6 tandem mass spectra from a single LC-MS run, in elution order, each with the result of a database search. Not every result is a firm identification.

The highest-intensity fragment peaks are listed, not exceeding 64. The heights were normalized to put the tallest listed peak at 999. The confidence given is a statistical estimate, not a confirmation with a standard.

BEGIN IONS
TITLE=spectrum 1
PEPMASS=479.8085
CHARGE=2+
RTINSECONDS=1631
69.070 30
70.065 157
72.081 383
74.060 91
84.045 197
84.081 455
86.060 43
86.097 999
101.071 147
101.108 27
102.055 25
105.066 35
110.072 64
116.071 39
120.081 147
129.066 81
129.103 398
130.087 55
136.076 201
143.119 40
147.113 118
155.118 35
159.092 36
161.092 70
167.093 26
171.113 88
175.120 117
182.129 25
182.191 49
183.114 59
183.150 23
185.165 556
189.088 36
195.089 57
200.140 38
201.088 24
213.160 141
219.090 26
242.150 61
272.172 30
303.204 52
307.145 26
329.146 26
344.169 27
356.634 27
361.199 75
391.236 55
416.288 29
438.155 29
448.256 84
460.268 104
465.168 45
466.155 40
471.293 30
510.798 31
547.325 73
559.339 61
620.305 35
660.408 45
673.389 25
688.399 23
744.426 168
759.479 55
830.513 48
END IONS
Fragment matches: no assignments
Top hit: no reliable match
Neutral mass: 957.602 Da

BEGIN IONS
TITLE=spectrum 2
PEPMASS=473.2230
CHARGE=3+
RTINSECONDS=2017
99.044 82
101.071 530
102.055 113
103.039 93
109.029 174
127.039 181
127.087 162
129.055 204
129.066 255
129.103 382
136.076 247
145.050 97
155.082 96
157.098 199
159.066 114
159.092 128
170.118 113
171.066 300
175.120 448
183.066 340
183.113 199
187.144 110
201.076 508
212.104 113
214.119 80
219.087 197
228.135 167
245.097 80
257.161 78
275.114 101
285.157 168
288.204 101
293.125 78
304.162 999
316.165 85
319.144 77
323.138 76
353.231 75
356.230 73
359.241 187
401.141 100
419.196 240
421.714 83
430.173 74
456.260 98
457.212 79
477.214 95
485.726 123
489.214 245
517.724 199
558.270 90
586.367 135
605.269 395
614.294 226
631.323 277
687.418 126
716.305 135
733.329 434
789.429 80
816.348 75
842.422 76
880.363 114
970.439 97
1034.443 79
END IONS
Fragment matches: 175.120 [y1], 304.162 [y2], 605.269 [y4], 733.329 [y5], 880.363 [y6], 489.214 [y7^2], 1034.443 [y8], 517.724 [y8^2], 129.066 [b2], 228.135 [b3], 285.157 [b4], 716.305 [y5-NH3], 457.212 [y7-CH4SO^2], 970.439 [y8-CH4SO], 485.726 [y8-CH4SO^2], 101.071 [a2], 257.161 [a4], 214.119 [int. GVG], 430.173 [int. QWD], 102.055 [imm. E], 159.092 [imm. W]
Top hit: GAVGVGPM(+15.99)QWDER
Probability correct: 99%
Other contenders: none found
Bonds covered: 10 of 12
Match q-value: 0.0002
Neutral mass: 1416.647 Da

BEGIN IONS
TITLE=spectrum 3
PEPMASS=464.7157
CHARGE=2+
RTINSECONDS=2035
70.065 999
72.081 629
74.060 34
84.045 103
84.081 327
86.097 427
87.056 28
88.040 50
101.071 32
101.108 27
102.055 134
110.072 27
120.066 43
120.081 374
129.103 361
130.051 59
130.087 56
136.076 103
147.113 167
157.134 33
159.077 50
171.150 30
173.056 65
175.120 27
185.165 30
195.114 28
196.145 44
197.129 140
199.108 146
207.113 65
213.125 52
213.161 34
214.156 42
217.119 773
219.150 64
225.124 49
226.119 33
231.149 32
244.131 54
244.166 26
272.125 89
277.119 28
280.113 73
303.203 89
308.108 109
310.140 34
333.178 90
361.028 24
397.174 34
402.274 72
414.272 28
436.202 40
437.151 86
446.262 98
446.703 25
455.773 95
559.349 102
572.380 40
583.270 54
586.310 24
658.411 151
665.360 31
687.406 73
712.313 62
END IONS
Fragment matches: no assignments
Top hit: no peptide assigned
Neutral mass: 927.417 Da

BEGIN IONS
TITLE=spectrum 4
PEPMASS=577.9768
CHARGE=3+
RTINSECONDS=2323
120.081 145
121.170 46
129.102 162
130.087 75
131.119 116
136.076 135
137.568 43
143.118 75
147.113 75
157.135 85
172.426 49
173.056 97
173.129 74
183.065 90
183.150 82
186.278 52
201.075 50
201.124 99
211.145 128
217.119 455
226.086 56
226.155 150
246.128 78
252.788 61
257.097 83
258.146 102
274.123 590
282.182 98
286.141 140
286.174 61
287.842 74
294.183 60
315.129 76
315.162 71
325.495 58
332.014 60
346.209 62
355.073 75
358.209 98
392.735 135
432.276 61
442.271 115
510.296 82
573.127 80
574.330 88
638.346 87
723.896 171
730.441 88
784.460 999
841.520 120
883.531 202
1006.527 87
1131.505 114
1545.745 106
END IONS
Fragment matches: no assignments
Top hit: not identified
Neutral mass: 1730.909 Da

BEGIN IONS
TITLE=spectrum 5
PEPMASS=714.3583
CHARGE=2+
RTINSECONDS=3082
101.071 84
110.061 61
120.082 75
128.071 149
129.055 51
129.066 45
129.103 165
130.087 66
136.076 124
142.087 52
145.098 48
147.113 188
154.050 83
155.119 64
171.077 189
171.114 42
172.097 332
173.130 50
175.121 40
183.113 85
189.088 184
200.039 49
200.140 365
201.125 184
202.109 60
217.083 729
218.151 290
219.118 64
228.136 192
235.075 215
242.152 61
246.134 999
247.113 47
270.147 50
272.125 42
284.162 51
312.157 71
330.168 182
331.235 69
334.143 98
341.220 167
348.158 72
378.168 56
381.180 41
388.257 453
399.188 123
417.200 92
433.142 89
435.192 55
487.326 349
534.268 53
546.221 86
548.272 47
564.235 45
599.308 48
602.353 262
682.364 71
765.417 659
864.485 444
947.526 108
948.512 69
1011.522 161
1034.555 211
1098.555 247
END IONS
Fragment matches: 147.113 [y1], 218.151 [y2], 331.235 [y3], 388.257 [y4], 487.326 [y5], 602.353 [y6], 765.417 [y7], 864.485 [y8], 1011.522 [y9], 1098.555 [y10], 217.083 [b2], 330.168 [b3], 417.200 [b4], 564.235 [b5], 129.103 [y1-H2O], 130.087 [y1-NH3], 200.140 [y2-H2O], 201.125 [y2-NH3], 947.526 [y9-CH4SO], 1034.555 [y10-CH4SO], 312.157 [b3-H2O], 399.188 [b4-H2O], 546.221 [b5-H2O], 599.308 [b6-CH4SO], 189.088 [a2], 682.364 [p-CH4SO^2], 171.114 [int. GL], 219.118 [int. M(+15.99)V-CO], 235.075 [int. SM(+15.99)], 242.152 [int. GLA], 247.113 [int. M(+15.99)V], 272.125 [int. DVG], 334.143 [int. SM(+15.99)V], 341.220 [int. VGLA], 348.158 [int. LSM(+15.99)], 378.168 [int. VYD], 435.192 [int. YDVG], 136.076 [imm. Y]
Top hit: TDLSM(+15.99)VYDVGLAK
Probability correct: 99%
Other contenders: none found
Bonds covered: 11 of 12
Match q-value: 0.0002
Neutral mass: 1426.702 Da

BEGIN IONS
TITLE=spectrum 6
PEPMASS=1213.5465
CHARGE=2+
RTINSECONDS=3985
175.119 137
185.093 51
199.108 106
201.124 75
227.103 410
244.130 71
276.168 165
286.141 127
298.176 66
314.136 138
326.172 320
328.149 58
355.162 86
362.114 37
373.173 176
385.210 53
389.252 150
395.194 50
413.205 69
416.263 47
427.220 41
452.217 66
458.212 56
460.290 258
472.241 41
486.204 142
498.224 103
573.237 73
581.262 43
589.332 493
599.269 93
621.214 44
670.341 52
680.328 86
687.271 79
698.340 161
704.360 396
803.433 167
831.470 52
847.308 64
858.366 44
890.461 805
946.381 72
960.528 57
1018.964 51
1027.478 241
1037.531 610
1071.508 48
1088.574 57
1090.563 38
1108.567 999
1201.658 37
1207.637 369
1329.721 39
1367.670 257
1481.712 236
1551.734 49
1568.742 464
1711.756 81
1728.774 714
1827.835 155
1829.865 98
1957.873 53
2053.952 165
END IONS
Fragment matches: 175.119 [y1], 276.168 [y2], 389.252 [y3], 460.290 [y4], 589.332 [y5], 704.360 [y6], 803.433 [y7], 890.461 [y8], 1037.531 [y9], 1108.567 [y10], 1207.637 [y11], 1367.670 [y12], 1481.712 [y13], 1568.742 [y14], 1728.774 [y15], 1827.835 [y16], 2053.952 [y18], 1027.478 [y18^2], 286.141 [b3], 373.173 [b4], 599.269 [b6], 698.340 [b7], 858.366 [b8], 1090.563 [y10-H2O], 1711.756 [y15-NH3], 1018.964 [y18-NH3^2], 355.162 [b4-H2O], 452.217 [b5-H2O], 581.262 [b6-H2O], 680.328 [b7-H2O], 670.341 [a7], 185.093 [int. SP], 199.108 [int. PE-CO], 201.124 [int. LS], 227.103 [int. PE], 298.176 [int. LSP], 314.136 [int. SPE], 326.172 [int. PEV], 362.114 [int. C(+57.02)SN], 413.205 [int. DLSP], 427.220 [int. LSPE], 486.204 [int. PEVC(+57.02)], 573.237 [int. PEVC(+57.02)S]
Top hit: GDLSPEVC(+57.02)SNC(+57.02)VAFSVDEALTR
Probability correct: 99%
Other contenders: none found
Bonds covered: 18 of 21
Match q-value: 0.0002
Neutral mass: 2425.078 Da

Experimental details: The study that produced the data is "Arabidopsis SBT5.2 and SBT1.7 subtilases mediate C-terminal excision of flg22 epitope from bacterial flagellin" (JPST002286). Recorded for this sample: organism: Arabidopsis thaliana; strain: Columbia; material: submerged culture medium; genotype: wild type; medium: B5 liquid medium with 1% sucrose; extract: Lys-C/trypsin digest. The digesting enzyme was trypsin. Instrument: Q Exactive; fragmentation: HCD.